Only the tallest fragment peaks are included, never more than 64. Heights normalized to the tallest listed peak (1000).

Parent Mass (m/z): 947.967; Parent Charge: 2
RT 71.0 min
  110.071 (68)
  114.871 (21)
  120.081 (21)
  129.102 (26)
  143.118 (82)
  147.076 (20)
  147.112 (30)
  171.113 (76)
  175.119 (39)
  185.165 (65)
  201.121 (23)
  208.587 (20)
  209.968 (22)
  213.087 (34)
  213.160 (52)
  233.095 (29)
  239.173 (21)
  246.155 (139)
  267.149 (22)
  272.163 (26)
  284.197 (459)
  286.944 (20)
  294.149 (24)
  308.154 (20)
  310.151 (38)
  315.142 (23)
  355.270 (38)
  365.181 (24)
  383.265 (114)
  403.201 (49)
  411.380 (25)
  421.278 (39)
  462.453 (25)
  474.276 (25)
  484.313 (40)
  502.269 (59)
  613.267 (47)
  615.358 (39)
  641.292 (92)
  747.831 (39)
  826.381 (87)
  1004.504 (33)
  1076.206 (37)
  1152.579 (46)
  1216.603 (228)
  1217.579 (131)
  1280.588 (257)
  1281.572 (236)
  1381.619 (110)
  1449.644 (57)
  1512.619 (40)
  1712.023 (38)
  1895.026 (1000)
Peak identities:
- 147.112: y1 +K
- 294.149: y2 +M[Oxidation]
- 365.181: y3 +A
- 613.267: y5 +M[Oxidation]T
- 826.381: y7 +NV
- 1280.588: y11
- 1381.619: y12 +T
- 171.113: b2 +GI
- 284.197: b3 +I
- 383.265: b4 +V
- 615.358: b6 +MT
- 129.102: y1-H2O
- 1004.504: y9-CH4SO
- 747.831: y13-H2O 2+
- 143.118: a2
- 355.270: a4
Peptide call: GIIVMTPDLENVM[Oxidation]TAM[Oxidation]K (almost certain, 99%)
Calculated mass: 1893.9250 Da; Share of listed intensity explained: 34%; Protein match: Dynein heavy chain at 62B (Dhc62B, Q7KVA7); Protein positions: 3752-3768; Neutral mass: 1893.919 Da

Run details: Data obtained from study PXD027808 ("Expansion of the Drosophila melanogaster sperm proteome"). Sample from Drosophila melanogaster. Sample conditions: strain: w1118; material: sperm from seminal vesicles; time: 7 days old; medium: cornmeal medium. Enzymatic digestion was performed using trypsin. The experiment used Q Exactive as its mass spectrometer.